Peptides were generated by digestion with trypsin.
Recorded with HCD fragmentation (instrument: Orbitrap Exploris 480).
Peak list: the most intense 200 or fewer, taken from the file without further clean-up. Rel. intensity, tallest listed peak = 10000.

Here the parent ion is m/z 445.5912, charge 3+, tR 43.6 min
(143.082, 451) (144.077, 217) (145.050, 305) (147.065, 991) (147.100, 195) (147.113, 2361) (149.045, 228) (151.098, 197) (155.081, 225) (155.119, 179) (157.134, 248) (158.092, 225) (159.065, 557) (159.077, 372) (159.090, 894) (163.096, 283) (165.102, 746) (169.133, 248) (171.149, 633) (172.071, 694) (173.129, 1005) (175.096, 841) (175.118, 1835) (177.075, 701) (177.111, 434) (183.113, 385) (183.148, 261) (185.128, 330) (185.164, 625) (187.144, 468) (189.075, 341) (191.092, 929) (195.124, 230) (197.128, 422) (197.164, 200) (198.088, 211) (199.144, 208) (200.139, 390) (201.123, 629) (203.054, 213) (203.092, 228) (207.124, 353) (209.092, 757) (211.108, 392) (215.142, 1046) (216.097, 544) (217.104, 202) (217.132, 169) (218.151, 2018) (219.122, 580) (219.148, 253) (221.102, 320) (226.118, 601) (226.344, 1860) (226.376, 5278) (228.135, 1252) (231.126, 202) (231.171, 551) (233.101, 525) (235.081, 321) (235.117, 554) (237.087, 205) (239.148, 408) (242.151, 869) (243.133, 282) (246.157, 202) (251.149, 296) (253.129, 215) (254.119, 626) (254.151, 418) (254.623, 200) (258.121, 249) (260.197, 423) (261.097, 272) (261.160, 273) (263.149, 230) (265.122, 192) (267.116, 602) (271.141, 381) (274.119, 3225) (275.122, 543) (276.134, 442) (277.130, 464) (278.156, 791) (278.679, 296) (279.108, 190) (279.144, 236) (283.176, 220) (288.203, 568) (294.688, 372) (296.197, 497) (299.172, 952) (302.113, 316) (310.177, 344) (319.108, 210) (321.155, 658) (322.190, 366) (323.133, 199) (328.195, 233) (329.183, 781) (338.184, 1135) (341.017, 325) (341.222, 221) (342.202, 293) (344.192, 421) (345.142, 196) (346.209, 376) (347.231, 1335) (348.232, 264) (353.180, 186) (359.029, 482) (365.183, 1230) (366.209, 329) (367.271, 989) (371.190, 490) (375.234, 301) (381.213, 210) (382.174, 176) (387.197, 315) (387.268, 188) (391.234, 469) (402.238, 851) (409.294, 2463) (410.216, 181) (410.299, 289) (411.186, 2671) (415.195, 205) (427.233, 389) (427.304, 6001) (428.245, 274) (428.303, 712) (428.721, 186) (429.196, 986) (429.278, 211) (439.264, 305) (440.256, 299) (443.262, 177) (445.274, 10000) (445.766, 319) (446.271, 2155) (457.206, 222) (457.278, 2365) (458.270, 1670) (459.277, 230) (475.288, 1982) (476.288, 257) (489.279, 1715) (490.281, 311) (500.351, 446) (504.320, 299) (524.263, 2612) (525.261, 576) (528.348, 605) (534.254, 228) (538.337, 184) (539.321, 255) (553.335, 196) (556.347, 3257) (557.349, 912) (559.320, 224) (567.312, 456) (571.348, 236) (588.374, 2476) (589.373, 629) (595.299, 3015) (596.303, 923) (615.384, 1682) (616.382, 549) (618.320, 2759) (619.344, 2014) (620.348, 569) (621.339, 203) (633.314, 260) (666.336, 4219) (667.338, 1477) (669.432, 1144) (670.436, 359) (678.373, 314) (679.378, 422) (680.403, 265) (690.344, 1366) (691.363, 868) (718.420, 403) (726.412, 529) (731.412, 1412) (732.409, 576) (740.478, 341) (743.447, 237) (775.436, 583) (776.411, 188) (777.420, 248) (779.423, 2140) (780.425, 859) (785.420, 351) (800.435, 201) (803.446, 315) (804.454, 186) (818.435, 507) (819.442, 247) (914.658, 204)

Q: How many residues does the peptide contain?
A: A total of 11 residues.

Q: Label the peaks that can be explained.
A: 175.118 y1 +R, 338.184 y2 +Y, 524.263 y3 +W, 595.299 y4 +A, 666.336 y5 +A, 779.423 y6 +I, 344.192 b3 +KSQ, 457.278 b4 +I, 556.347 b5 +V, 278.679 b5^2, 669.432 b6 +I, 158.092 y1-17, 321.155 y2-17, 254.119 y3-17^2, 439.264 b4-18, 440.256 b4-17, 538.337 b5-18, 539.321 b5-17, 528.348 a5, 329.183 int(SQI), 341.222 int(QIV), 159.090 immonium W, 254.623 y3-17^2 M+1, 557.349 b5 M+1, 596.303 y4 M+1, 667.338 y5 M+1, 670.436 b6 M+1, 780.425 y6 M+1

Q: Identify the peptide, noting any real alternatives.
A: KSQIVIAAWYR
Estimated probability: 99%
Probable second peptide in the scan: NGVDLLMK (2+, m/z 445.24): 147.113 y1, 172.071 b2, 271.141 b3, 278.156 y2, 504.320 y4, 718.420 y6, 775.436 y7